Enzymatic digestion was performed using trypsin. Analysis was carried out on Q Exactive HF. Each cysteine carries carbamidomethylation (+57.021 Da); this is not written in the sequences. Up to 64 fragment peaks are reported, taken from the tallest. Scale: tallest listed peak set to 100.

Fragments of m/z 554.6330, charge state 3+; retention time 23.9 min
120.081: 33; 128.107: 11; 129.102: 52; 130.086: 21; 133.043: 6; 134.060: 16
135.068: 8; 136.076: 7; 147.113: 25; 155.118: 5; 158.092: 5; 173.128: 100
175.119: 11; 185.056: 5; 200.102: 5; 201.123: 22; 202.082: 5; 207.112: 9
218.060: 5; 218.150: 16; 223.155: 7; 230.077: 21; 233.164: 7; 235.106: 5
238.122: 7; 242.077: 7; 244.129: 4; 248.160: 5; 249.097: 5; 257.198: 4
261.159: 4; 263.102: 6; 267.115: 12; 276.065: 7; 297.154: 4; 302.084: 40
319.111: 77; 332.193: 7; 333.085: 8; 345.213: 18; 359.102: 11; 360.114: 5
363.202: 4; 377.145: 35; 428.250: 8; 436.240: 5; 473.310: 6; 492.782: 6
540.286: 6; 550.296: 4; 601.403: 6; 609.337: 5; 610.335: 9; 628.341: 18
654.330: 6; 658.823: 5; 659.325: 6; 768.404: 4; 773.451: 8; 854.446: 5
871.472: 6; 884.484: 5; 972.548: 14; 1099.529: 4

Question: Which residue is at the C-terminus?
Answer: Lysine (K).

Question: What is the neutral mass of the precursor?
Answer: It comes to 1660.877 Da, via (m/z − 1.00728) × 3.

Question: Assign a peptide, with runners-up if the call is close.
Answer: TVNDFIAQGDKKPTK, 0.99

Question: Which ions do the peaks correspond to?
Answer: 173.128 -> a2, 129.102 -> y1-H2O, 377.145 -> NDF internal, 120.081 -> imm. F, 147.113 -> y1, 201.123 -> b2, 130.086 -> y1-NH3, 345.213 -> y3, 972.548 -> y9, 773.451 -> y7, 473.310 -> y4, 601.403 -> y5, 884.484 -> y8-NH3, 248.160 -> y2, 297.154 -> b3-H2O

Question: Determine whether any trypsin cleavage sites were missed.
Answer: 1 in total, after K11.

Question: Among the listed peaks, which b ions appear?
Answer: b2.